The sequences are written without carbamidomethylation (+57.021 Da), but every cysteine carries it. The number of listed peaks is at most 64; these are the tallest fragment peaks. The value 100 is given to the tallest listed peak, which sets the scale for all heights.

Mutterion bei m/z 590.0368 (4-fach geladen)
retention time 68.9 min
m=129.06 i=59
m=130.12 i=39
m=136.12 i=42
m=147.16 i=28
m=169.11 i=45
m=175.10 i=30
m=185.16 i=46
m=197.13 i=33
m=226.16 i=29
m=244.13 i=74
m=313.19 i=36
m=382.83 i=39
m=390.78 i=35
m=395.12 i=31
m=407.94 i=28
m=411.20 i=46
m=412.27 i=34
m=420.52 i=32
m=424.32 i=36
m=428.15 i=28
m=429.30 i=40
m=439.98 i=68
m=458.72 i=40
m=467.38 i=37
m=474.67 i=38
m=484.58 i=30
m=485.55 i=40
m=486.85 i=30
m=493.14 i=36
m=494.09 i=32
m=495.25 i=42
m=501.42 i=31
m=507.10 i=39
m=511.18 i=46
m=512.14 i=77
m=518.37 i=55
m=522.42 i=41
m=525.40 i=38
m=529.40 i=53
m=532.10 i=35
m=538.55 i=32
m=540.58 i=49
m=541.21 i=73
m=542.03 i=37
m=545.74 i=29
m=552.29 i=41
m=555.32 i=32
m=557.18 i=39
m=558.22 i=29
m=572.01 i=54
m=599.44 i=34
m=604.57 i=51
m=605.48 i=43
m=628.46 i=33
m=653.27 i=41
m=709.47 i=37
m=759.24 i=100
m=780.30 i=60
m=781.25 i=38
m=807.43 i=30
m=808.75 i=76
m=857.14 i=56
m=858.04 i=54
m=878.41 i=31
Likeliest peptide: QDTTTPVVDKHEQPQIES[Phospho]PK
Estimated confidence: 0.99
Intensity explained: 13% | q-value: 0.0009 | Protein match: Cytosolic Fe-S cluster assembly factor CFD1 (CFD1, P40558) | Location: 274-293 | Organism: Saccharomyces cerevisiae | Observed mass: 2356.118 Da | Stretches of unproven order: Q1-Q13, P14-Q15, I16-E17, S18-P19
Ions assigned: 147.16 (y1+); 226.16 (b2-H2O+ or y2-H2O+); 244.13 (b2+ or y2+); 313.19 (y3-H3PO4+); 411.20 (y3+); 428.15 (b4-H2O+); 555.32 (y5-H3PO4+); 653.27 (y5+); 878.41 (y7+)

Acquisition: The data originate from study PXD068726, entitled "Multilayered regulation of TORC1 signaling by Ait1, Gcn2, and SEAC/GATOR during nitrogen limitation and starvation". Taxonomy: Saccharomyces cerevisiae. Digestion enzyme: trypsin. Acquisition instrument: Orbitrap Fusion Lumos. Fragment tolerance: 0.5 m/z.